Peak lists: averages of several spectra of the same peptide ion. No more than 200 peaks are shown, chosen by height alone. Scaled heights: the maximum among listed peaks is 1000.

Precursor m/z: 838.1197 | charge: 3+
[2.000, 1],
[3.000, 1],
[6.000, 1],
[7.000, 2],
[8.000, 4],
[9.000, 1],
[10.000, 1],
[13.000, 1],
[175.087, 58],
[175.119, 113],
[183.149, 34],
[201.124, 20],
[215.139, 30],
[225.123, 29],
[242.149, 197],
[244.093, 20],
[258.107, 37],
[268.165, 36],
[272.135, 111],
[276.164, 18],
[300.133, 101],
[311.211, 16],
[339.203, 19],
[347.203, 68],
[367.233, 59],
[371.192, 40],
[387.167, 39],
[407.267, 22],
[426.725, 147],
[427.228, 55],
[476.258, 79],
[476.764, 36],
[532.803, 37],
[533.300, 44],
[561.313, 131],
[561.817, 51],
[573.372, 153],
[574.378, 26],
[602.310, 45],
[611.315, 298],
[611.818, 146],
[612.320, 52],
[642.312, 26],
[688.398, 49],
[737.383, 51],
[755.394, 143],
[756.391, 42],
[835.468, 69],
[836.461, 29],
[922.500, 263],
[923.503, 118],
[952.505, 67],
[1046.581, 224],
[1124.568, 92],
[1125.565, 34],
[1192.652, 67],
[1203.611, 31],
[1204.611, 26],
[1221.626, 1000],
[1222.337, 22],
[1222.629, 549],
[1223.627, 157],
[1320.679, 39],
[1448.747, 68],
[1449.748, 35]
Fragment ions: y1 (175.12), y2 (276.16), y3 (347.20), y5 (573.37), y6 (688.40), y7 (835.47), y8 (922.50), y9 (1124.57), y10 (1221.63), y10(2+) (611.32), y11 (1320.68), y13 (1448.75), b2 (242.15), b3 (371.19), b6 (642.31), b7 (755.39), b12 (1192.65), y10-H2O (1203.61), y10-H2O(2+) (602.31), b2-NH3 (225.12), b7-H2O (737.38), b10-H2O (1046.58), internal QE (258.11), internal AVP (268.17), internal PW[Oxidation]-CO (272.14), internal PW[Oxidation] (300.13), internal PVLG (367.23), internal PW[Oxidation]S (387.17), internal PLPV (407.27), y5 13C (574.38), y10(2+) 13C (611.82), y10(2+) 13C2 (612.32), b7 13C (756.39), y7 13C (836.46), y8 13C (923.50), y9 13C (1125.57), y10-H2O 13C (1204.61), y10 13C (1222.63), y10 13C2 (1223.63), y13 13C (1449.75)
Best hit: LQESSPLPVLGAVPW[Oxidation]SFDLIATR (very high)
PTMs: oxidation on W15
Molecular formula: C116H182N28O34
Calculated monoisotopic mass: 2511.3373 Da
Order taken from the database: L1-Q2, S4-P6, P8-L10, G11-A12

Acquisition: organism=Escherichia coli. Fragmentation type: HCD.